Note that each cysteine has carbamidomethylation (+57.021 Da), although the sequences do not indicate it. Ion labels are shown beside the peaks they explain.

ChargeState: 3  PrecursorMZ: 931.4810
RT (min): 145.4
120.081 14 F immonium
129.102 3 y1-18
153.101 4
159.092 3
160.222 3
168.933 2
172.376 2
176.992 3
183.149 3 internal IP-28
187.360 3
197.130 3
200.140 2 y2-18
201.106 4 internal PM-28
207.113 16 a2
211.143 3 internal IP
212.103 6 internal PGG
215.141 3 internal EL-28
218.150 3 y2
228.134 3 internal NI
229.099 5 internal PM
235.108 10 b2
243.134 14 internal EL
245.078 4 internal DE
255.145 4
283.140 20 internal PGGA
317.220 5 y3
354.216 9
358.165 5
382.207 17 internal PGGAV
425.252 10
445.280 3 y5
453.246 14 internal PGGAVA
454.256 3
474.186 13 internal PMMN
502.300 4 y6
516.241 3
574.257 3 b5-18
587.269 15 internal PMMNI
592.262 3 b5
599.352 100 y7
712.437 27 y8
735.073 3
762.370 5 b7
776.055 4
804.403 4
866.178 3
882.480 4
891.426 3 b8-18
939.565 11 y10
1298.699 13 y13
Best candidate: SFLDELGFLEIETPMMNIIPGGAVAK [fairly confident, 90%]
Modified residues: none | Chemical formula: C127H202N28O38S2 | Precursor mass error: +1.3 ppm | Explained intensity: 82% | Backbone bonds with an ion: 11 of 25 | Protein match: Lysine--tRNA ligase (KARS1, Q15046) | Protein positions: 256-281 | Taxon: Homo sapiens | Neutral mass: 2791.421 Da | Residues the ladder does not order: S1-F2, L3-E5, L6-G7, F8-T13, P14-M16, N17-I18, G22-A23, A25-K26

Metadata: Origin (species): Homo sapiens. The sample: strain: HCA2-hTert; material: primary fibroblasts; genotype: ATG5 knockout; treatment: heavy SILAC labeling (13C6 Arg, 13C6 Lys); time: 2 days of labeling; medium: SILAC MEM with 15% dialyzed FBS; setting: confluent quiescent culture. Protease used: trypsin. For these spectra the fragmentation method was HCD.